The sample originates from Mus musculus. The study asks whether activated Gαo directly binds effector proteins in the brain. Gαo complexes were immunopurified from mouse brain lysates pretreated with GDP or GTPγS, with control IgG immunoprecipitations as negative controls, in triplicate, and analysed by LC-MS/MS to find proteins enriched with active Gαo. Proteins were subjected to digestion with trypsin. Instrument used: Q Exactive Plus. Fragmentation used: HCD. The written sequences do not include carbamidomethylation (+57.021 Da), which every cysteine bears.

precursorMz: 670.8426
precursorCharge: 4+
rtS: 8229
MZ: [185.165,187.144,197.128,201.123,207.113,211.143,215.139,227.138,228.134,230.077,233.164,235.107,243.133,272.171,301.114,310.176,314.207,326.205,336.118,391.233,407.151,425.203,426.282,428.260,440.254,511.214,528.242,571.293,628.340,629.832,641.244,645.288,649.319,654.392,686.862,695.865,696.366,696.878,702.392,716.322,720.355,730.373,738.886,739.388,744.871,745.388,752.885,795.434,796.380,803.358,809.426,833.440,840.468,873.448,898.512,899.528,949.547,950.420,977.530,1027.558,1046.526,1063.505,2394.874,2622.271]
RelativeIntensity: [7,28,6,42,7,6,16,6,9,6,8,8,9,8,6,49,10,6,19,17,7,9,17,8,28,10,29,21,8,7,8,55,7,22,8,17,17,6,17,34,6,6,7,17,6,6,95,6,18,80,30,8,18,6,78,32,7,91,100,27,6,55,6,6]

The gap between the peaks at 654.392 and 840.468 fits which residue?
It works out to 186.076, which fits tryptophan (W) (residue mass 186.079).

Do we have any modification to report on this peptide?
No, none.

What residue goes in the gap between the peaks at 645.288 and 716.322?
For a gap of 71.034, the match is alanine (A), with residue mass 71.037.

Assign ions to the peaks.
310.176 y2 +YK; 425.203 y3 +D; 645.288 y5 +GY; 716.322 y6 +A; 803.358 y7 +S; 950.420 y8 +F; 1063.505 y9 +L; 426.282 b4; 654.392 b6 +VE; 840.468 b7 +W; 977.530 b8 +H; 695.865 b12++; 752.885 b13++ +N; 809.426 b14++ +I; 629.832 b11-H2O++; 686.862 b12-H2O++; 207.113 int FS-CO; 228.134 int NI; 235.107 int FS; 336.118 int GYD; 528.242 int PTTNN; 696.366 b12++ isotope

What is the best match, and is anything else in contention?
RVGLVEWHPTTNNILFSAGYDYK
Chance of being right: 99%
Probable second peptide in the scan: SLIEPVSMIVPR, charge 2, m/z 670.88; its peaks: 201.123 b2; 272.171 y2; 314.207 b3; 702.392 y6; 898.512 y8; 1027.558 y9